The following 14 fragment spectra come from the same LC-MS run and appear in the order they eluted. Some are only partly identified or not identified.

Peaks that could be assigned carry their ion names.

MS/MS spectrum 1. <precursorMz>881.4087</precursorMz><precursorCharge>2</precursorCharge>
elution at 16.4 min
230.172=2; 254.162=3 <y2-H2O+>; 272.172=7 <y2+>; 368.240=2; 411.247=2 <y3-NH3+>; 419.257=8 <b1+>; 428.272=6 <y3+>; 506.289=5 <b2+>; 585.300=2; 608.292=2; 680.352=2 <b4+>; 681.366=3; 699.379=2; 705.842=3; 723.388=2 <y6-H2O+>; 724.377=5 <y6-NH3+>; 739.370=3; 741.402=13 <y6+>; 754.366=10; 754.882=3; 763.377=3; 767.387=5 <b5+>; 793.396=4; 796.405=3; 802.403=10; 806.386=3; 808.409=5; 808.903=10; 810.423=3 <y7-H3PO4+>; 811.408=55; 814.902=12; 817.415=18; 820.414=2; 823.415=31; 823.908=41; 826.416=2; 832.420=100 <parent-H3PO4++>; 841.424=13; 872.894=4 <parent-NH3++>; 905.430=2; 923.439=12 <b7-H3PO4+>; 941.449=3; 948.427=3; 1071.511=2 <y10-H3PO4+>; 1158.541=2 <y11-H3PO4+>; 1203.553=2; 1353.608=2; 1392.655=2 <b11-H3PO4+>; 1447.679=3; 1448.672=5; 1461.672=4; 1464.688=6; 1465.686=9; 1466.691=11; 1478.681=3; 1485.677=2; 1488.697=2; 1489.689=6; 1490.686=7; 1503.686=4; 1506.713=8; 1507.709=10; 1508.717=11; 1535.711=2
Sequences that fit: {"(+304.21)-NSSSSSS(+79.97)PSERPR": 0.85, "(+304.21)-NSSSSS(+79.97)SPSERPR": 0.10}
Same sequence; the site is what is uncertain.
Protein match: Echinoderm microtubule-associated protein-like 3 (EML3, Q32P44)
Taxon: Homo sapiens
Order not fixed by the main ion series: S6-S7, P8-E10, P12-R13

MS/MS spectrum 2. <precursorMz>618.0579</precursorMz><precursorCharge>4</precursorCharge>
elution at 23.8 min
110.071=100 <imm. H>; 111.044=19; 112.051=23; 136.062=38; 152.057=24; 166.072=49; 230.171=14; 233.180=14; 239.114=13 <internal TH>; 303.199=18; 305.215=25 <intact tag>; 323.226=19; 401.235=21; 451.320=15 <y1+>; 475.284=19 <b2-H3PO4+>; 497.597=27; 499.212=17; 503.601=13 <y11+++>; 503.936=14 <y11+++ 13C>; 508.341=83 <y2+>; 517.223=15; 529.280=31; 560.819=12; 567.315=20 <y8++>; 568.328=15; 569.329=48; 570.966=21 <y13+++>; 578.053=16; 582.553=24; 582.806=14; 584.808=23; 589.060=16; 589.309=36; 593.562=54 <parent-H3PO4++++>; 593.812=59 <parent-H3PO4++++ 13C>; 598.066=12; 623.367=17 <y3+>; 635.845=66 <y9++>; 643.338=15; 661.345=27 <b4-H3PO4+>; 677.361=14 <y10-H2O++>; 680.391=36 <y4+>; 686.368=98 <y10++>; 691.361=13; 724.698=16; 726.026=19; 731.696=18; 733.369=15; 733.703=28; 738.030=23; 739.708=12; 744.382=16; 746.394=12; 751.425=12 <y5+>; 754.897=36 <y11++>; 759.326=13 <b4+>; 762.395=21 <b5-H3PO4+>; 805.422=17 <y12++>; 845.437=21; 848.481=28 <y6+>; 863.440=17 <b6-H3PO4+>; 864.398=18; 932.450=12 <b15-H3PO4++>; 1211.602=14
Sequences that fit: {"(+304.21)-TS(+79.97)GETTHTHREPAGDGK(+304.21)": 0.55, "(+304.21)-T(+79.97)SGETTHTHREPAGDGK(+304.21)": 0.45}
Same sequence; the site is what is uncertain.
Protein match: Proliferation marker protein Ki-67 (MKI67, P46013)
Taxon: Homo sapiens

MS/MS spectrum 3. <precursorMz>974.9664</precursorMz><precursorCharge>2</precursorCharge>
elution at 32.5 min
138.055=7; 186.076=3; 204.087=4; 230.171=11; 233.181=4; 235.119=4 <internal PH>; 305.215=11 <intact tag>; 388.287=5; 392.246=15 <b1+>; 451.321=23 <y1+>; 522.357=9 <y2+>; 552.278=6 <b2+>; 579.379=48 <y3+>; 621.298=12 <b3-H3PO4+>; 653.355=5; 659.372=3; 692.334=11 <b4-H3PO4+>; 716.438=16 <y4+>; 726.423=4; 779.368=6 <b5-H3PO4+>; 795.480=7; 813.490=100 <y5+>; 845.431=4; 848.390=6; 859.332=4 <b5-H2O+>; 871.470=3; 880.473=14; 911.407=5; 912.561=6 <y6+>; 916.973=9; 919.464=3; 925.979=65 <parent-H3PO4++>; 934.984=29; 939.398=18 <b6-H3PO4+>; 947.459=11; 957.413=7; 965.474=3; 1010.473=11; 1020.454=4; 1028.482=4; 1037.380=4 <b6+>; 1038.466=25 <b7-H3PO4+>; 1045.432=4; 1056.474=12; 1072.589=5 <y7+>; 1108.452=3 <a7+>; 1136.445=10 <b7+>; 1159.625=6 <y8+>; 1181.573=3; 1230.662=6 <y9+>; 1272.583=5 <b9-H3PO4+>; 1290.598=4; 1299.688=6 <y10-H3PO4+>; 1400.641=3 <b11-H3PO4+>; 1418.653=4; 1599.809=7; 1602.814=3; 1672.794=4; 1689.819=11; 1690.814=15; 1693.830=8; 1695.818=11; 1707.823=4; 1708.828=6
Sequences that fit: {"(+304.21)-SC(+57.02)S(+79.97)ASC(+57.02)VPHGAK(+304.21)": 0.99}
Protein match: Tyrosine-protein kinase ABL1 (ABL1, P00519)
Taxon: Homo sapiens
Order not fixed by the main ion series: none

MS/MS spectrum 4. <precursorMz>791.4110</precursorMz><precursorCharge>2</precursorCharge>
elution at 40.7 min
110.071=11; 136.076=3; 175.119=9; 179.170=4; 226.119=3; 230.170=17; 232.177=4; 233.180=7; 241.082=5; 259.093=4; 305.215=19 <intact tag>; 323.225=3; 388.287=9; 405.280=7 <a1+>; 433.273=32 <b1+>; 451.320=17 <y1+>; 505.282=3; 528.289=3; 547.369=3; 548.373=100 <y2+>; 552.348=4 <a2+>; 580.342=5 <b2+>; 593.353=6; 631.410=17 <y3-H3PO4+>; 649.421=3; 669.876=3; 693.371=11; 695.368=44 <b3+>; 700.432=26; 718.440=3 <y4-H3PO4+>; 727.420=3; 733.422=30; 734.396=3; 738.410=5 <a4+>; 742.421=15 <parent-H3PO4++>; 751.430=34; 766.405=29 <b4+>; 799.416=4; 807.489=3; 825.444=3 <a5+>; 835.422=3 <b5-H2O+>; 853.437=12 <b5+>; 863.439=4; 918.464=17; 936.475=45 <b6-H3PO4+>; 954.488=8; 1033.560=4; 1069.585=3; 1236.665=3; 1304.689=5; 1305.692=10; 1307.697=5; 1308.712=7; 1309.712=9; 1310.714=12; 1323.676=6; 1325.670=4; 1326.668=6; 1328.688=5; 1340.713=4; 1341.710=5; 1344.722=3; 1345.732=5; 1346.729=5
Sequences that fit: {"(+304.21)-QFDAST(+79.97)PK(+304.21)": 0.95}
Protein match: DNA excision repair protein ERCC-6-like (ERCC6L, Q2NKX8)
Taxon: Homo sapiens
Order not fixed by the main ion series: none

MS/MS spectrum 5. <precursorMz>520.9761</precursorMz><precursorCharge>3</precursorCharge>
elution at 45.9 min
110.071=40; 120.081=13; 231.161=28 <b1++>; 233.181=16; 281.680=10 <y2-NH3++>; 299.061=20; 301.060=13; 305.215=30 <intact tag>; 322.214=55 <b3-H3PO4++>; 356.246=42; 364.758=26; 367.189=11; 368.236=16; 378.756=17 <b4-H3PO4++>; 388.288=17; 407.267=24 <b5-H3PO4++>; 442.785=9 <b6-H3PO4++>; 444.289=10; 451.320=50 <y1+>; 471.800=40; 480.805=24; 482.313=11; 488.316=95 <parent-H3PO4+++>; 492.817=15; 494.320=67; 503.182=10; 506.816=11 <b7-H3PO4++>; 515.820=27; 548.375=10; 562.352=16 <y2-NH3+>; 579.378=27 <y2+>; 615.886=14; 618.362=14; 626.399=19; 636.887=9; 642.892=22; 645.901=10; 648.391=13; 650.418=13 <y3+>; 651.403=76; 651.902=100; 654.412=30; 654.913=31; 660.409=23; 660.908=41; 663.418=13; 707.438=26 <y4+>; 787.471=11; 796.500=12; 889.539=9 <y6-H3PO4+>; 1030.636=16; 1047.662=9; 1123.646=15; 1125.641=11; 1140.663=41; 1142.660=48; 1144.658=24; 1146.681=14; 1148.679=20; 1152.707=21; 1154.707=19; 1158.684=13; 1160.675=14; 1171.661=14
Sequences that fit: {"(+304.21)-RLS(+79.97)LGAQK(+304.21)": 0.99}
Protein match: SH2 domain-containing protein 4A (SH2D4A, Q9H788)
Taxon: Homo sapiens
Order not fixed by the main ion series: L2-L4

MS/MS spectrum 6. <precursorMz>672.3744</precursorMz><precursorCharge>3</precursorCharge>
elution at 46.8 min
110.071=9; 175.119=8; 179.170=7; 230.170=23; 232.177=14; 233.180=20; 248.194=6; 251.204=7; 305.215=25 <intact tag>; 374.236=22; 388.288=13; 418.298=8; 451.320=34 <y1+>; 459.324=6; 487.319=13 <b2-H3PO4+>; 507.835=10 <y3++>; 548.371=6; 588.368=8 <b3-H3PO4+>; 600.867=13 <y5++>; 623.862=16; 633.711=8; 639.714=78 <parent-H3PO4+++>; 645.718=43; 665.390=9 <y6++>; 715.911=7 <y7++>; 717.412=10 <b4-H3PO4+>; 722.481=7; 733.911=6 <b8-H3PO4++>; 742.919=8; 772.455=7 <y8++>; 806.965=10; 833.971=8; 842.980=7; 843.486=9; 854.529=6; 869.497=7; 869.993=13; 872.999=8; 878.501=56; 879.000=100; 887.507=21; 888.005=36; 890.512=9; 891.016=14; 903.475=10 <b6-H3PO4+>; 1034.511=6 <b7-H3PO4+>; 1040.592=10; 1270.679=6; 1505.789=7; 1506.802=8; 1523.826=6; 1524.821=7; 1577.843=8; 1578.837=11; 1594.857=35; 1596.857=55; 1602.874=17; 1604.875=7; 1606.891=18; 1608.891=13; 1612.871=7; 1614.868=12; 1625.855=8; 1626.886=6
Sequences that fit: {"(+304.21)-S(+79.97)LTEGEMK(+304.21)K(+304.21)": 0.99}
Protein match: SAM and SH3 domain-containing protein 1 (SASH1, O94885)
Taxon: Homo sapiens
Order not fixed by the main ion series: G5-E6, M7-K8

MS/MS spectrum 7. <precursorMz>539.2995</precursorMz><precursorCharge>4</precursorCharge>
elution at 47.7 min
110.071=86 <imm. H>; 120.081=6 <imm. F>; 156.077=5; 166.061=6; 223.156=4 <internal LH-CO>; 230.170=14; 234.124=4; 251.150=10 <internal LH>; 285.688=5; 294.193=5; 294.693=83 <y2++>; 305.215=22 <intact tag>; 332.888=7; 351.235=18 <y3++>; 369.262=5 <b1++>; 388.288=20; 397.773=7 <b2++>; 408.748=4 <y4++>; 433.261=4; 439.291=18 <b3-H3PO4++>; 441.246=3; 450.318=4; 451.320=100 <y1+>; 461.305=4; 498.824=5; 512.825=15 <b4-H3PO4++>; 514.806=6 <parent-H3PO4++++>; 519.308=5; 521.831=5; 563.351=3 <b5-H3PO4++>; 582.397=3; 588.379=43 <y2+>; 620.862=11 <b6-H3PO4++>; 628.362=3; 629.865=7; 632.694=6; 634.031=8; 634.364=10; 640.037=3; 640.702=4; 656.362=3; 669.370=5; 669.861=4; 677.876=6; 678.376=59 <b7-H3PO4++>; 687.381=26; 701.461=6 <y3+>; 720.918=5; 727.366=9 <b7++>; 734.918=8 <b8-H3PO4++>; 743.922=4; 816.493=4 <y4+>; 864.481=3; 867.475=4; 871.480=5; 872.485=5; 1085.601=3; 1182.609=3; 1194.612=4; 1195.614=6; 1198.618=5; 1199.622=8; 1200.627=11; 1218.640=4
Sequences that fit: {"(+304.21)-K(+304.21)GT(+79.97)FTDDLHK(+304.21)": 0.98}
Order not fixed by the main ion series: T3-D6

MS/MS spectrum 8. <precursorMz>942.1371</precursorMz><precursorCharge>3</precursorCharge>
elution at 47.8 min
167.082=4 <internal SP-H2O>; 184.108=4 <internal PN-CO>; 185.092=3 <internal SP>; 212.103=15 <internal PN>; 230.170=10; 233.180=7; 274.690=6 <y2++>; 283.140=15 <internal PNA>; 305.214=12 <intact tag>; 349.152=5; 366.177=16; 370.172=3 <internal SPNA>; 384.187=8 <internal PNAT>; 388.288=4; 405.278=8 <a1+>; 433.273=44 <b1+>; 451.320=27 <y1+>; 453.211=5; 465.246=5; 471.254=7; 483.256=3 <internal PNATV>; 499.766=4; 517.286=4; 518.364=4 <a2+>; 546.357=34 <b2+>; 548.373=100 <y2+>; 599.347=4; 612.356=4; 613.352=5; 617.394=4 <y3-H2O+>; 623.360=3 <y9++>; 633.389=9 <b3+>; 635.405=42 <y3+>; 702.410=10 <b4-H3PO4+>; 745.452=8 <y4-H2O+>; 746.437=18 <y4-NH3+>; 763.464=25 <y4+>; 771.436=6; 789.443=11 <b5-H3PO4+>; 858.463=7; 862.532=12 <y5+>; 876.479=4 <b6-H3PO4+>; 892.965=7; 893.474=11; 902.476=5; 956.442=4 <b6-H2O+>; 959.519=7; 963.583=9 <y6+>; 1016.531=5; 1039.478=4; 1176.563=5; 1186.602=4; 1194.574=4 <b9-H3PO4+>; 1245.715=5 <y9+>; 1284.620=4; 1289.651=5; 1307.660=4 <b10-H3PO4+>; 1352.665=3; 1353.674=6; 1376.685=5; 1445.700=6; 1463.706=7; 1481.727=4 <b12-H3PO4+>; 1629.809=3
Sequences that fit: {"(+304.21)-QISS(+79.97)SSTGC(+57.02)LSSPNATVQSPK(+304.21)": 0.65, "(+304.21)-QISSS(+79.97)STGC(+57.02)LSSPNATVQSPK(+304.21)": 0.20, "(+304.21)-QISSSS(+79.97)TGC(+57.02)LSSPNATVQSPK(+304.21)": 0.10}
Same sequence; the site is what is uncertain.
Protein match: Influenza virus NS1A-binding protein (IVNS1ABP, Q9Y6Y0)
Taxon: Homo sapiens

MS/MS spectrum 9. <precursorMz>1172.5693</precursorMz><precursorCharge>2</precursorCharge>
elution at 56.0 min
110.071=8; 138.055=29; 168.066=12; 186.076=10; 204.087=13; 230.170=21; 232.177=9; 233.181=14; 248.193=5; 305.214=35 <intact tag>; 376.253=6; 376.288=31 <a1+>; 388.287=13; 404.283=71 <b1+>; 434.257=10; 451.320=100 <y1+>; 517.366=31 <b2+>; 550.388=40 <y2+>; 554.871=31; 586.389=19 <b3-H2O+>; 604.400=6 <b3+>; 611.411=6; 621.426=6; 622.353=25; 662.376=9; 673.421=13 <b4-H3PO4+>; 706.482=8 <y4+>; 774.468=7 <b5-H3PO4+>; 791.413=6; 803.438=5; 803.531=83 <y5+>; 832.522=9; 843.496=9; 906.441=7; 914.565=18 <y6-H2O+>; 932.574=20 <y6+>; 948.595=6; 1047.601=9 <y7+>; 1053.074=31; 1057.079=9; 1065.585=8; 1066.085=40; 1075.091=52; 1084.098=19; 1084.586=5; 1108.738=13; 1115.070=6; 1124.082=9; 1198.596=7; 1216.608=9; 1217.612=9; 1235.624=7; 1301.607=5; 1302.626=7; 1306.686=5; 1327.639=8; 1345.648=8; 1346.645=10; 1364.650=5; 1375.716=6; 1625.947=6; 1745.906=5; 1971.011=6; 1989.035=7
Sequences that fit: {"(+304.21)-VLSS(+79.97)TS(+79.97)EEDEPGVVK(+304.21)": 0.70, "(+304.21)-VLSST(+79.97)S(+79.97)EEDEPGVVK(+304.21)": 0.20, "(+304.21)-VLS(+79.97)STS(+79.97)EEDEPGVVK(+304.21)": 0.05}
Same sequence; the site is what is uncertain.
Protein match: Nuclear receptor coactivator 7 (NCOA7, Q8NI08)
Taxon: Homo sapiens

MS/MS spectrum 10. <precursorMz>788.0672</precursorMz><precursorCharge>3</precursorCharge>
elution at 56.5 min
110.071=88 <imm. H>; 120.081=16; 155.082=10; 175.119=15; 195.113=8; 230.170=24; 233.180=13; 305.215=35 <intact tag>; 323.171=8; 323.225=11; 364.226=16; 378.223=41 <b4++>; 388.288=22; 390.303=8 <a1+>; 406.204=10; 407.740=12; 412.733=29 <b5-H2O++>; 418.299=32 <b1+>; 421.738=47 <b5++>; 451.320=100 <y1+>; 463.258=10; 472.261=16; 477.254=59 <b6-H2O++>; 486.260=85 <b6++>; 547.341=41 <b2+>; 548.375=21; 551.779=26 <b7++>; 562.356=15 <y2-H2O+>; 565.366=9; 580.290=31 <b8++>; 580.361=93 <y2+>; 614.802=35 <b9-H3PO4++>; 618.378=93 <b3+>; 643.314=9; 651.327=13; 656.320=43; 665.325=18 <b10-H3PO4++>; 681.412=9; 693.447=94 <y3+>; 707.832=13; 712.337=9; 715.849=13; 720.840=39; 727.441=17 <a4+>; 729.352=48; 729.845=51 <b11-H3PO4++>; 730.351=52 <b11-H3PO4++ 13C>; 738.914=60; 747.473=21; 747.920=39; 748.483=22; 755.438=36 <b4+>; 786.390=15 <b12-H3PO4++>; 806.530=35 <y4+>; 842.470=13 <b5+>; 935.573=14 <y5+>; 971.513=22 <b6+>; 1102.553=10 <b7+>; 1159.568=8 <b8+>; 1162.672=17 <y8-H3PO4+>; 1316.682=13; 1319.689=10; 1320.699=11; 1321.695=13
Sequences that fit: {"(+304.21)-LEAHSEMGS(+79.97)TEILEK(+304.21)": 0.90, "(+304.21)-LEAHSEMGST(+79.97)EILEK(+304.21)": 0.05}
Same sequence; the site is what is uncertain.
Protein match: PH and SEC7 domain-containing protein 3 (PSD3, Q9NYI0)
Taxon: Homo sapiens
Order not fixed by the main ion series: S9-T10

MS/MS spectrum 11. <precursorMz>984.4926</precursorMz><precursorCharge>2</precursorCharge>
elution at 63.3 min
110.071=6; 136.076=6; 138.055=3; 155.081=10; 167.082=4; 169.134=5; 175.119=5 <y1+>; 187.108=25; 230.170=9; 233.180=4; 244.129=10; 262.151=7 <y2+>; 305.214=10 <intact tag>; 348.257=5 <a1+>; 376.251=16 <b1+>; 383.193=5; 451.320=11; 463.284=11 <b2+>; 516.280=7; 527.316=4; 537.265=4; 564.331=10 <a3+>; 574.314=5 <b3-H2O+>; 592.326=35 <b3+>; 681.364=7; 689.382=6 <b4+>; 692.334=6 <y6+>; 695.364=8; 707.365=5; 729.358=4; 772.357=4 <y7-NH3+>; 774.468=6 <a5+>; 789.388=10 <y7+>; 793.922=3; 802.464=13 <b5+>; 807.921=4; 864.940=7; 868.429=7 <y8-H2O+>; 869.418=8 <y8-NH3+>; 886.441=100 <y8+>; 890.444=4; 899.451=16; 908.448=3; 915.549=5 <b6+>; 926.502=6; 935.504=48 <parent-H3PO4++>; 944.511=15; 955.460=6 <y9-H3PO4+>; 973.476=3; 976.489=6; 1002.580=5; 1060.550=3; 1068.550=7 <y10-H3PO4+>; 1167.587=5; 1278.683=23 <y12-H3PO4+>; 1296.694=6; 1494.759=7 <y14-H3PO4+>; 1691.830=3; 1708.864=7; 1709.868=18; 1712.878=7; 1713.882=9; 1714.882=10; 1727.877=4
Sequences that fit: {"(+304.21)-ASEPLLS(+79.97)PPPFGESR": 0.99}
Protein match: Histone-lysine N-methyltransferase 2D (KMT2D, O14686)
Taxon: Homo sapiens
Order not fixed by the main ion series: P10-E13

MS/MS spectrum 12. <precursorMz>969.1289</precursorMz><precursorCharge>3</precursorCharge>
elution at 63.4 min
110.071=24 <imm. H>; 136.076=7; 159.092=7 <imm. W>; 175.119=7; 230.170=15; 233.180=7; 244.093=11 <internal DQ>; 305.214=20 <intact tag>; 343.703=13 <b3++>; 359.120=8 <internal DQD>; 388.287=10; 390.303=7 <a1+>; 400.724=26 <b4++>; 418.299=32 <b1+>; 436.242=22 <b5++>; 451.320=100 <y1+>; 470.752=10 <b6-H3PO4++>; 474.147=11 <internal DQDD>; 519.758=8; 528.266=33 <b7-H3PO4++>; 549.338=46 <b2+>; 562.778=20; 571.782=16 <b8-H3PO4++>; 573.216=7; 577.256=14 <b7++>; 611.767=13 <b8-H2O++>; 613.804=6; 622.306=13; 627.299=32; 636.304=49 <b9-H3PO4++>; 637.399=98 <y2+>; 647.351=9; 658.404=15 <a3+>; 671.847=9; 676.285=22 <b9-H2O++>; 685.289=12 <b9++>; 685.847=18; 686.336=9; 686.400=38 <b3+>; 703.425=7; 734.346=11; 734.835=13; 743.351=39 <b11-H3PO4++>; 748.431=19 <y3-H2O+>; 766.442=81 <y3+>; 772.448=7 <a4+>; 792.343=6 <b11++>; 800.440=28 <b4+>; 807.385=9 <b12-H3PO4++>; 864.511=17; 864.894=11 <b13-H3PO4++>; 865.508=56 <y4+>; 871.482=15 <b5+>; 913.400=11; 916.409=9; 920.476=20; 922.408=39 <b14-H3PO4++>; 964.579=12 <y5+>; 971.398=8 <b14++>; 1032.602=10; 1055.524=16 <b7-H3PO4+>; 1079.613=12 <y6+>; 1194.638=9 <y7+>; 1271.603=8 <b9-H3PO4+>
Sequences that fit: {"(+304.21)-LMHNAS(+79.97)DSEVDQDDVVEWK(+304.21)": 0.99}
Protein match: Activity-dependent neuroprotector homeobox protein (ADNP, Q9H2P0)
Taxon: Homo sapiens
Order not fixed by the main ion series: S6-D7, S8-E9, V10-D11

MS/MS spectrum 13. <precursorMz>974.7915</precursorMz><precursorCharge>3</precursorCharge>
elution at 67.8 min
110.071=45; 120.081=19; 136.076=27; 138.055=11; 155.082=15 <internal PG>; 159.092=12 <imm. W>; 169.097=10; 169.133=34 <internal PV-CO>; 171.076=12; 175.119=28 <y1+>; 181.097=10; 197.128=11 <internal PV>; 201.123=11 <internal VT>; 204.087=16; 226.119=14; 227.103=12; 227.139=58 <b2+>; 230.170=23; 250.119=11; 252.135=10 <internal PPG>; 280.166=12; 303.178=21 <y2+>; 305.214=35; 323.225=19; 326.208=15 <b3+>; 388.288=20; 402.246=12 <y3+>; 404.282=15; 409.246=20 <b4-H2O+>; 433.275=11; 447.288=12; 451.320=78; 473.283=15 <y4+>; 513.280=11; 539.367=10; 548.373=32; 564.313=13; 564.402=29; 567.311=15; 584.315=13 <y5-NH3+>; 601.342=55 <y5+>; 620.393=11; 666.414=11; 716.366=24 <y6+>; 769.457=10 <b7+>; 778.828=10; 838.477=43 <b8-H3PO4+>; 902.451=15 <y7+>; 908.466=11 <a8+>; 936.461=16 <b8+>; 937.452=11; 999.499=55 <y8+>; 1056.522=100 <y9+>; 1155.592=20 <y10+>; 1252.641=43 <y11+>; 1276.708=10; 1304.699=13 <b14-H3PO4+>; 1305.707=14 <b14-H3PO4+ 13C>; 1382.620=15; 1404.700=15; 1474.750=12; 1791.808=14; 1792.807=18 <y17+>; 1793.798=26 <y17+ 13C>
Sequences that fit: {"(+42.01)-ALVTVSRS(+79.97)PPGSGAST(+79.97)PVGPWDQAVQR": 0.65, "(+42.01)-ALVTVSRS(+79.97)PPGSGAS(+79.97)TPVGPWDQAVQR": 0.20, "(+42.01)-ALVT(+79.97)VSRSPPGSGAST(+79.97)PVGPWDQAVQR": 0.05}
Same sequence; the site is what is uncertain.
Protein match: Protein phosphatase Slingshot homolog 3 (SSH3, Q8TE77)
Taxon: Homo sapiens

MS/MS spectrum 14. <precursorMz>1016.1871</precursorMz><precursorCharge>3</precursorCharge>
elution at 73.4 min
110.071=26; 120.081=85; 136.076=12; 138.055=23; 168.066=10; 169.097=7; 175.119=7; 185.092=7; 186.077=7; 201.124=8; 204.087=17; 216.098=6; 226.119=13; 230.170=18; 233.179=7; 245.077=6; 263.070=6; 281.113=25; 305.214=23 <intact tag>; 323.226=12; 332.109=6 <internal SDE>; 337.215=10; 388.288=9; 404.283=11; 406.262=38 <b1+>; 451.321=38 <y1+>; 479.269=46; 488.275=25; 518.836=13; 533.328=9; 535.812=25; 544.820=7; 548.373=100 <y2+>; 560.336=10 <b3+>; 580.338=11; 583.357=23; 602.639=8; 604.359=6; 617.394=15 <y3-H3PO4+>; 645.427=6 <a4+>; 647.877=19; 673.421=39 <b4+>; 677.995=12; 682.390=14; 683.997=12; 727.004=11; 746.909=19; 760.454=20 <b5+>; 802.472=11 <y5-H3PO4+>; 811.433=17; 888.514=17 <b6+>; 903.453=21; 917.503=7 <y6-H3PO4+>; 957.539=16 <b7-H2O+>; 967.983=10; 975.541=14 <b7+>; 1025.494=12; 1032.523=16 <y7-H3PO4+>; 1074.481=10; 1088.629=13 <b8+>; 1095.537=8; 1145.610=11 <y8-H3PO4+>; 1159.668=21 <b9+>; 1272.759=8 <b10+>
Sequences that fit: {"(+304.21)-TPGLSQSLALSSDEILDDGQS(+79.97)PK(+304.21)": 0.99}
Order not fixed by the main ion series: P2-G3, S11-S21

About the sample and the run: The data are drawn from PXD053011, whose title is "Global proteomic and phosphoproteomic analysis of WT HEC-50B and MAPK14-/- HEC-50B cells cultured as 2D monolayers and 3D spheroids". Derived from Homo sapiens. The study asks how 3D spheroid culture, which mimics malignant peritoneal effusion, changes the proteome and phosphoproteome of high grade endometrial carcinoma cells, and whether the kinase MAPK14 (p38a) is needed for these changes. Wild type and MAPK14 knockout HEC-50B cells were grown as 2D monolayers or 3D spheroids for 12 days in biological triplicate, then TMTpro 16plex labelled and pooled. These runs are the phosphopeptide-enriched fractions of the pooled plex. Sample conditions: strain: HEC-50B; material: cells; time: 12 days culture; extract: phosphopeptides (Fe-NTA enrichment); mixed conditions: wild type and MAPK14 knockout, 2D monolayer and 3D spheroid; fraction: 4. The proteins underwent trypsin digestion. Spectra were acquired by HCD fragmentation; the instrument was Orbitrap Exploris 480.